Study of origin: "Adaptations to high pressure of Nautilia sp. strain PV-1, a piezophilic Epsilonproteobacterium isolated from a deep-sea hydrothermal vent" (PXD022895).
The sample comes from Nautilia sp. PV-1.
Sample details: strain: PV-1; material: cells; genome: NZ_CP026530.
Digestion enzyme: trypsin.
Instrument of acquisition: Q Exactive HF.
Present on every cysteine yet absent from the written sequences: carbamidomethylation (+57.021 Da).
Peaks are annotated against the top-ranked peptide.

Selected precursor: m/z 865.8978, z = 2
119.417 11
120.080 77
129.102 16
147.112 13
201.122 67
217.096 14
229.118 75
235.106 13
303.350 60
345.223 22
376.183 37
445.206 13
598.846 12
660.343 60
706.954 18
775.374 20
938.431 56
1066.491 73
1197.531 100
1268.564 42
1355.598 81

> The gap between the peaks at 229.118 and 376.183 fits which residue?
The gap equals 147.065 and corresponds to phenylalanine (F), which has a residue mass of 147.068.

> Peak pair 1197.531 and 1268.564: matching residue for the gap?
A difference of 71.033 is observed; it matches alanine (A), residue mass 71.037.

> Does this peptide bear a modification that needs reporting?
None to report.

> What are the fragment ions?
- y3 +GLR, 345.22
- y5 +WE, 660.34
- y6 +D, 775.37
- y7 +Y, 938.43
- y8 +Q, 1066.49
- y9 +M, 1197.53
- y10 +A, 1268.56
- y11 +S, 1355.60
- b2 +DL, 229.12
- b3 +F, 376.18
- b4-H2O, 445.21
- a2, 201.12
- internal-FS-H2O, 217.10
- internal-FS, 235.11
- F immonium, 120.08

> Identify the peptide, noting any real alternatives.
#1 DLFSAMQYDWEGLR (99%)

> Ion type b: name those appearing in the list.
b2 and b3.

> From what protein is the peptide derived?
Ribonucleoside-diphosphate reductase (NAMH_0403, B9L868, Nautilia profundicola), residues 654 to 667.

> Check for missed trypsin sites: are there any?
None were missed.

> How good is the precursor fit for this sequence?
Computed m/z 865.8958, giving +2.3 ppm error.